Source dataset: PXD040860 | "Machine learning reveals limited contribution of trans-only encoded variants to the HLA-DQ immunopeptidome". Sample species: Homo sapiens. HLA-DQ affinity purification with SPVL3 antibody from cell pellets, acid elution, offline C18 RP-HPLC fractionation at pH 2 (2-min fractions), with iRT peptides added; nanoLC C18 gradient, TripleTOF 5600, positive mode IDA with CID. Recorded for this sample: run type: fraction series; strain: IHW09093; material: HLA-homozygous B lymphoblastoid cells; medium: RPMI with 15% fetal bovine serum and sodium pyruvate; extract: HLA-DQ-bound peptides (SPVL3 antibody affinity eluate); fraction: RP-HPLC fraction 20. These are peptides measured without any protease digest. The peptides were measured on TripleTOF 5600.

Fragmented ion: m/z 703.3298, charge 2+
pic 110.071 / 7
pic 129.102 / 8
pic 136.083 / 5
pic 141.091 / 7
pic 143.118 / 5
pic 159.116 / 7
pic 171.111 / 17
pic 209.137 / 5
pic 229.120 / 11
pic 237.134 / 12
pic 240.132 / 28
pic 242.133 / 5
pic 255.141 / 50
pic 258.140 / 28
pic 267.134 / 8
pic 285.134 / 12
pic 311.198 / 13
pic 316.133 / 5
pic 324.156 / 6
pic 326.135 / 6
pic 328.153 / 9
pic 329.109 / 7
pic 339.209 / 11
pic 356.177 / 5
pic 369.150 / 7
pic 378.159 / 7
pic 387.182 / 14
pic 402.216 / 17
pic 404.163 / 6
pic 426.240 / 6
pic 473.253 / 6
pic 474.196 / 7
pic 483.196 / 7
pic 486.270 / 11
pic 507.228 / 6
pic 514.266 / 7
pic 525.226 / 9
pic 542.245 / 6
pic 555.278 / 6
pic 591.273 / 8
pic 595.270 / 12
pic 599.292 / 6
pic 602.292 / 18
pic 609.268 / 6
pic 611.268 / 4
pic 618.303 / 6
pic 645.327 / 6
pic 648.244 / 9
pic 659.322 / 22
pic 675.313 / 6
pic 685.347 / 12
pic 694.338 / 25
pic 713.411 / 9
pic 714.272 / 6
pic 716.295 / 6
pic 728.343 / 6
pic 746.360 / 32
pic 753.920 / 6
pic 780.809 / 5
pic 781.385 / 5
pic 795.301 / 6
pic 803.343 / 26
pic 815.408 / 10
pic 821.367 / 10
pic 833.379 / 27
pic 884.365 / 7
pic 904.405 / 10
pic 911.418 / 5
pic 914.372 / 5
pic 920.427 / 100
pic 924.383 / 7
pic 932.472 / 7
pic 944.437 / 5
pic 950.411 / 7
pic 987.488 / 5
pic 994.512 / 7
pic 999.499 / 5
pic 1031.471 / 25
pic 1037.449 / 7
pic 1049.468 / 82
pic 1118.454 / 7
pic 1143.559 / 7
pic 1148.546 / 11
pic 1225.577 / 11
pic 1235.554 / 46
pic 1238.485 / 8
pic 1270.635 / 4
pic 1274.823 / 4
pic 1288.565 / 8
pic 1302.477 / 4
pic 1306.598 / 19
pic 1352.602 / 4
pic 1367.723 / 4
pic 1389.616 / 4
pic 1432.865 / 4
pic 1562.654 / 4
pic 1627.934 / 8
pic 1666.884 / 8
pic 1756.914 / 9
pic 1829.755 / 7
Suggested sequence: VASVESSSGEAFHV (prob. 99%)
Molecular formula: C60H92N16O23; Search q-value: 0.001; From protein: Alpha-2-HS-glycoprotein (AHSG, P12763); Residues: 318-331; Protein's organism: Bos taurus; Neutral mass: 1404.645 Da; Stretches of unproven order: none
Ion assignments:
- 110.071: imm(H)
- 143.118: a2
- 171.111: b2
- 229.120: int VE
- 237.134: y2-18
- 240.132: b3-18
- 255.141: y2
- 258.140: b3
- 285.134: int FH
- 339.209: b4-18
- 356.177: int AFH
- 402.216: y3
- 473.253: y4
- 486.270: b5
- 525.226: y10(2+)
- 555.278: b6-18
- 602.292: y5
- 609.268: y12-18(2+)
- 618.303: y12(2+)
- 659.322: y6
- 694.338: prec-18(2+)
- 728.343: y7-18
- 746.360: y7
- 833.379: y8
- 920.427: y9
- 1031.471: y10-18
- 1049.468: y10
- 1148.546: y11
- 1235.554: y12
- 1288.565: b13
- 1306.598: y13